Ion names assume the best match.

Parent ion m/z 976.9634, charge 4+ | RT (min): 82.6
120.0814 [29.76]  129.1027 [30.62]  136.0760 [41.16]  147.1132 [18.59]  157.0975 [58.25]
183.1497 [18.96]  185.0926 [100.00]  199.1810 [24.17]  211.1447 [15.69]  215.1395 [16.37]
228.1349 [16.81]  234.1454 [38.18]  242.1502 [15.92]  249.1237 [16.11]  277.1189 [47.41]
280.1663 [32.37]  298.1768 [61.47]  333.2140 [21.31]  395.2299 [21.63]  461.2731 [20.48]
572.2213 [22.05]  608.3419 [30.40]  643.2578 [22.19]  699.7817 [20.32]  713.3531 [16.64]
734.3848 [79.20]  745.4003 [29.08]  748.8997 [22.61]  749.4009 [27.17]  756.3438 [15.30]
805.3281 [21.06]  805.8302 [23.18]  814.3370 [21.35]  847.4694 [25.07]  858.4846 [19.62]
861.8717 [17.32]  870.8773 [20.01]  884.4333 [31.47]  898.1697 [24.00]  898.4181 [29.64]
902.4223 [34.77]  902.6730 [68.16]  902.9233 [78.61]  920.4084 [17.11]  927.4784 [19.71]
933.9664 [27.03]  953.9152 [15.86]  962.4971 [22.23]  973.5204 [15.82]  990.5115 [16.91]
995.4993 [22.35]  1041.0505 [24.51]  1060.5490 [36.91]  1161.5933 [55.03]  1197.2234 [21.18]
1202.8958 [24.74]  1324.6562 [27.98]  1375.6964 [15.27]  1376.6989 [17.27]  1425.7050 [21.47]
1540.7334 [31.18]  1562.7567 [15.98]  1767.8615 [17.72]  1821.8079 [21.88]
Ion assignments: 147.1132 y1 +K; 234.1454 y2 +S; 333.2140 y3 +V; 461.2731 y4 +Q; 608.3419 y5 +F; 745.4003 y6 +H; 858.4846 y7 +L; 973.5204 y8 +D; 1060.5490 y9 +S; 1161.5933 y10 +T; 1324.6562 y11 +Y; 1425.7050 y12 +T; 713.3531 y12^2+; 1540.7334 y13 +D; 1767.8615 y15 +NL; 884.4333 y15^2+; 933.9664 y16^2+ +V; 990.5115 y17^2+ +L; 1202.8958 y31^3+; 902.4223 y31^4+; 185.0926 b2 +SP; 298.1768 b3 +L; 395.2299 b4 +P; 129.1027 y1-H2O; 280.1663 b3-H2O; 953.9152 b17-H2O^2+; 157.0975 a2; 183.1497 internal PL-CO; 211.1447 internal PL; 215.1395 internal TL; 228.1349 internal NL; 120.0814 imm. F; 136.0760 imm. Y; 902.6730 y31^4+ isotope; 902.9233 y31^4+ 2nd isotope
Putative peptide: SPLPPEEEAKDEEEDQTLVNLDTYTSDLHFQVSK at M+1
P(correct): 0.90
Mods: none | Chemical formula: C169H259N41O65 | Share of listed intensity explained: 62% | Bond coverage: 19 of 33 | From protein: Heterogeneous nuclear ribonucleoprotein U-like protein 2 (HNRNPUL2, Q1KMD3) | Residues: 228-261 | Taxon: Homo sapiens | Precursor neutral mass: 3903.824 Da (M+1 peak) | Order taken from the database: S1-P2, P5-T17, N20-L21

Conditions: In terms of species, the sample is from Homo sapiens. Experimental condition: material: kidney tissue; method: LC-MS/MS, Q Exactive HF. The proteins underwent trypsin digestion. Tandem mass spectra were obtained by HCD.